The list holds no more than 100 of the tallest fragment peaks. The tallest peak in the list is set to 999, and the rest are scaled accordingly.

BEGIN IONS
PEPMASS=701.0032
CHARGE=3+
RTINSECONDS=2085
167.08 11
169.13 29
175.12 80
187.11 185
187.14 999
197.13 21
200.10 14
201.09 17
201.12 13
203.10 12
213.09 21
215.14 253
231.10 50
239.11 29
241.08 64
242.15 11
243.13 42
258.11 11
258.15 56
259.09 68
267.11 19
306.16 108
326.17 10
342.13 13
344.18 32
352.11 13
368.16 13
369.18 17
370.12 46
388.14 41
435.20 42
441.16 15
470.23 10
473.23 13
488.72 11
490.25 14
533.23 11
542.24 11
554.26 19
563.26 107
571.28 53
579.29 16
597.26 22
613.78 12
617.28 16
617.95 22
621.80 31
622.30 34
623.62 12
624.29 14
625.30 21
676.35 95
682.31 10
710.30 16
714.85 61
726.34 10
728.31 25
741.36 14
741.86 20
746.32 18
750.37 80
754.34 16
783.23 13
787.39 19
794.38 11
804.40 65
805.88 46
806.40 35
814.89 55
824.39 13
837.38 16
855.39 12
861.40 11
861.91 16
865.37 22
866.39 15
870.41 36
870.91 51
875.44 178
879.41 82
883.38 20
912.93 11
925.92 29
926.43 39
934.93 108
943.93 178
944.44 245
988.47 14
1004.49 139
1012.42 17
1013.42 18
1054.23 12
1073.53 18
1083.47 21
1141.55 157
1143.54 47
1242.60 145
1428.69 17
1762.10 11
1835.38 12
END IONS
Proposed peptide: TLEEEAK[+58.0055]THEAQIQEMR
Match probability: 0.75
Also possible: something else (0.25)
Identified fragments: {"y1": 175.12, "y2": 306.16, "y3": 435.20, "y4": 563.26, "y5": 676.35, "y6": 804.40, "y7": 875.44, "y8": 1004.49, "y9": 1141.55, "y9++": 571.28, "y10": 1242.60, "y10++": 621.80, "y11": 1428.69, "y11++": 714.85, "y12++": 750.37, "y13++": 814.89, "y14++": 879.41, "y15++": 943.93, "b2": 215.14, "b3": 344.18, "b4": 473.23, "b10++": 613.78, "y6-NH3": 787.39, "y12-H2O++": 741.36, "y13-H2O++": 805.88, "y14-H2O++": 870.41, "y14-NH3++": 870.91, "y15-H2O++": 934.93, "b2-H2O": 197.13, "b3-H2O": 326.17, "a2": 187.14, "int AQ": 200.10, "int EA": 201.09, "int EE-CO": 231.10, "int TH": 239.11, "int EE-H2O": 241.08, "int QI": 242.15, "int LE": 243.13, "int QE": 258.11, "int AK[+58.0055]": 258.15, "int EE": 259.09, "int HE": 267.11, "int THE": 368.16, "int EEE-H2O": 370.12, "int EEE": 388.14, "int K[+58.0055]THE": 554.26, "y10++ iso1": 622.30, "y12-H2O++ iso1": 741.86, "y15++ iso1": 944.44}

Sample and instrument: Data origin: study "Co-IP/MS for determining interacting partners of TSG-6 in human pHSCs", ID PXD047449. The sample was prepared from Homo sapiens. Recorded for this sample: material: primary hepatic stellate cells; treatment: vehicle (PBS); time: 1 h; extract: anti-His tag co-immunoprecipitation. Digested with trypsin. Instrument: Orbitrap Fusion (fragmentation by HCD).